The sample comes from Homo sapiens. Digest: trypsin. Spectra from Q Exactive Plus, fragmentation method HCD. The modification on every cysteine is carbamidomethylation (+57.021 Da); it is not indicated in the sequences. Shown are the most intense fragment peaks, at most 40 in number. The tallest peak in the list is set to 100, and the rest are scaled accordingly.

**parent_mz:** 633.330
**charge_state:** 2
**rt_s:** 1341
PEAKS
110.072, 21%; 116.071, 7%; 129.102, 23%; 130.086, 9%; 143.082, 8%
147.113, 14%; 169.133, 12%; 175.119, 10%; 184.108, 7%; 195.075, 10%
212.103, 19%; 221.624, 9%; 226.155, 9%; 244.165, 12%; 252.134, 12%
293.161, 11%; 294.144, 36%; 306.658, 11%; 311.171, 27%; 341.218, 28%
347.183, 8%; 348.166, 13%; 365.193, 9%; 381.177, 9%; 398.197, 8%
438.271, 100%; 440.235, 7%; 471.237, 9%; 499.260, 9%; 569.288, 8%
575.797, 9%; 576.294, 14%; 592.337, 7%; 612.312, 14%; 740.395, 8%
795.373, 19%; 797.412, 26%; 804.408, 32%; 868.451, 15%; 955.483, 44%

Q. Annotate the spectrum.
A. {"129.10": "y1-H2O", "130.09": "y1-NH3", "147.11": "y1", "184.11": "a2", "195.08": "b2-NH3", "212.10": "b2", "226.16": "y2-H2O", "244.17": "y2", "293.16": "b3-H2O", "294.14": "b3-NH3", "311.17": "b3", "341.22": "y3", "381.18": "b4-NH3", "438.27": "y4", "740.40": "y8", "797.41": "y9", "868.45": "y10", "955.48": "y11"}

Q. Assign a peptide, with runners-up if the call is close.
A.
1. NPVSAGGSSAPPPK (confidence 0.99)

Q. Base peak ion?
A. Assignment for m/z 438.271: y4, i.e. the last 4 residues (PPPK), charge 1+.

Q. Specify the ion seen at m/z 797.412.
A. m/z 797.412 is due to y9, that is, the last 9 residues (GGSSAPPPK), charge 1+.

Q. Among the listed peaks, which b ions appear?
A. b2 and b3.